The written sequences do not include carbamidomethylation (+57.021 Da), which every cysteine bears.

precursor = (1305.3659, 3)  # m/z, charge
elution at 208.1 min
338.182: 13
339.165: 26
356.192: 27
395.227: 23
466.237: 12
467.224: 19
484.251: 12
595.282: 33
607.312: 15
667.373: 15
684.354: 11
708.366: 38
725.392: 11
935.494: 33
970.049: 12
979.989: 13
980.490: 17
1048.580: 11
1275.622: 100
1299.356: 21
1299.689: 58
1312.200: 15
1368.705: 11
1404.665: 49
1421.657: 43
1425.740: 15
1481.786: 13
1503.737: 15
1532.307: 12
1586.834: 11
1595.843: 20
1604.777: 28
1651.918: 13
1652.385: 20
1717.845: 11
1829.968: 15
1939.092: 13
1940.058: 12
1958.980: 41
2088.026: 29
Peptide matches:
1. QQVQQLQVLLLQAHGGTLPGSITVEPSENLQSLMEK (0.90)
Chemical formula: C170H285N47O56S | Calculated mass: 3913.0619 Da | Intensity explained: 73% | Bonds covered: 12 of 35 | Protein: Chromosome-associated kinesin KIF4A (KIF4A, O95239) | Protein positions: 356-391 | Protein's organism: Homo sapiens | Measured neutral mass: 3913.076 Da | Order not fixed by the main ion series: Q1-V3, Q5-L6, Q7-V8, L11-L18, P19-S21, P26-Q31, S32-K36
Peak identities: 607.312: y5, 1275.622: y11, 1404.665: y12, 1503.737: y13, 1604.777: y14, 1717.845: y15, 1958.980: y18, 979.989: y18++, 1368.705: y26++, 1481.786: y28++, 356.192: b3, 484.251: b4, 725.392: b6, 1586.834: y30-NH3++, 338.182: b3-H2O, 339.165: b3-NH3, 466.237: b4-H2O, 467.224: b4-NH3, 595.282: b5-NH3, 708.366: b6-NH3, 935.494: b8-NH3, 1048.580: b9-NH3, 1939.092: b18-NH3, 970.049: b18-NH3++, 1299.356: p-H2O+++, 1299.689: p-NH3+++, 980.490: y18++ iso1

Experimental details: The sample analysed here came from Homo sapiens. The sample was digested using trypsin. Tandem mass spectra were obtained by HCD.